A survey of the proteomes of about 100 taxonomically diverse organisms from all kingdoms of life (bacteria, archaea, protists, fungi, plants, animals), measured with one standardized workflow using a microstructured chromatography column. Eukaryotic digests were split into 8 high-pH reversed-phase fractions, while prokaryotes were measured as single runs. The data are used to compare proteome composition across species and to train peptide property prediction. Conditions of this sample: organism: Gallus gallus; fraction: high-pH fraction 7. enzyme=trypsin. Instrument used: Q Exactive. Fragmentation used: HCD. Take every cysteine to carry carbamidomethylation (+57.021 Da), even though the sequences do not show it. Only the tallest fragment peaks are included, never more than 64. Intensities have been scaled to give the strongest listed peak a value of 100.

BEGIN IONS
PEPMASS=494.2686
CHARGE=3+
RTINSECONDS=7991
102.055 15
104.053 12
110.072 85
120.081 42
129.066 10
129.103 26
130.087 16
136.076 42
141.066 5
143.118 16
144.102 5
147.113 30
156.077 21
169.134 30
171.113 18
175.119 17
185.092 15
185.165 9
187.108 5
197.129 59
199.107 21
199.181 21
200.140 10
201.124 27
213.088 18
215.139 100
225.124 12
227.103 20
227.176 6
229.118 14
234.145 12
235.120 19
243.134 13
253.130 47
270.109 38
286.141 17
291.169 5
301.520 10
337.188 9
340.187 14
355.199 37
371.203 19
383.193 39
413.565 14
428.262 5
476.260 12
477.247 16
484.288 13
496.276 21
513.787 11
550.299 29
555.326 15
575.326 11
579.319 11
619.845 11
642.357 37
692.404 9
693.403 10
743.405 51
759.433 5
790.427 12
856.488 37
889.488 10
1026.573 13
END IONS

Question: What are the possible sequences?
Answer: ELPDGIITSALHSK [90%]

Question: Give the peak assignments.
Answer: 102.055 [a1], 110.072 [immonium H], 129.103 [y1-H2O], 130.087 [y1-NH3], 147.113 [y1], 215.139 [a2], 225.124 [b2-H2O], 234.145 [y2], 243.134 [b2], 270.109 [int(PDG)], 286.141 [int(DGI)], 340.187 [b3], 371.203 [y3], 383.193 [int(LPDG)], 413.565 [y12³⁺], 484.288 [y4], 496.276 [int(PDGII)], 555.326 [y5], 619.845 [y12²⁺], 642.357 [y6], 743.405 [y7], 856.488 [y8]